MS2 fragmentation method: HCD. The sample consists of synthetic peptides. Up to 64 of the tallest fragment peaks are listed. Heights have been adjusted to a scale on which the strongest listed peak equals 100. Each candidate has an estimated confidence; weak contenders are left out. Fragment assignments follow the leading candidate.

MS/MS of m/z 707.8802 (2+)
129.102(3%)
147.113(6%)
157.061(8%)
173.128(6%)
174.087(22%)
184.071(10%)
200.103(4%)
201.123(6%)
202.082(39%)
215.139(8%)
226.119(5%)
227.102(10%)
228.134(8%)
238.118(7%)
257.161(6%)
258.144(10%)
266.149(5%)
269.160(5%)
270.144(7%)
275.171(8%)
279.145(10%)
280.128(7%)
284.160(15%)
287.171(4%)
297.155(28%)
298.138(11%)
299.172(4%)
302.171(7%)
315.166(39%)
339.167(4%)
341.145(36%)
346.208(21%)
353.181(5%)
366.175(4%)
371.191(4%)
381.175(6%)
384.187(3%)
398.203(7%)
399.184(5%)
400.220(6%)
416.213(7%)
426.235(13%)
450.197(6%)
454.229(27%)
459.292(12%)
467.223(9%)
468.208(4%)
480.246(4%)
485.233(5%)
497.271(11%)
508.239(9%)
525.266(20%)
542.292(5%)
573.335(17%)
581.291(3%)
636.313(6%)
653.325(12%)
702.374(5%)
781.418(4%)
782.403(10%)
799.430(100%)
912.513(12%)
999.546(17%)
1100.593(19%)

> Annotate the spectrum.
y1 +K 147.113; y2 +Q 275.171; y3 +A 346.208; y4 +L 459.292; y5 +N 573.335; y6 +E 702.374; y7 +P 799.430; y7++ 400.220; y8 +L 912.513; y9 +S 999.546; y10 +T 1100.593; b2 +NS 202.082; b3 +L 315.166; b4 +T 416.213; y1-H2O 129.102; y2-H2O 257.161; y2-NH3 258.144; y7-H2O 781.418; y7-NH3 782.403; y10-NH3++ 542.292; b2-H2O 184.071; b3-H2O 297.155; b3-NH3 298.138; b4-H2O 398.203; b4-NH3 399.184; b5-H2O 485.233; a2 174.087; a3 287.171; int SL-CO 173.128; int AQ 200.103; int SL 201.123; int LT 215.139; int PE 227.102; int NL 228.134; int SLT-H2O 284.160; int NLA 299.172; int SLT 302.171; int PEN 341.145; int LPEN 454.229; int PENLA 525.266; int PENLAQ 653.325

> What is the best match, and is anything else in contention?
NSLTSLPENLAQK, probability 0.99

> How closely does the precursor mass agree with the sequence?
Theoretical m/z 707.8805; mass error -0.4 ppm.

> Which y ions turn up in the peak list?
y1, y2, y3, y4, y5, y6, y7, y8, y9 and y10.

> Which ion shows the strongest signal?
It is y7 at m/z 799.430: the last 7 residues (PENLAQK), charge 1+.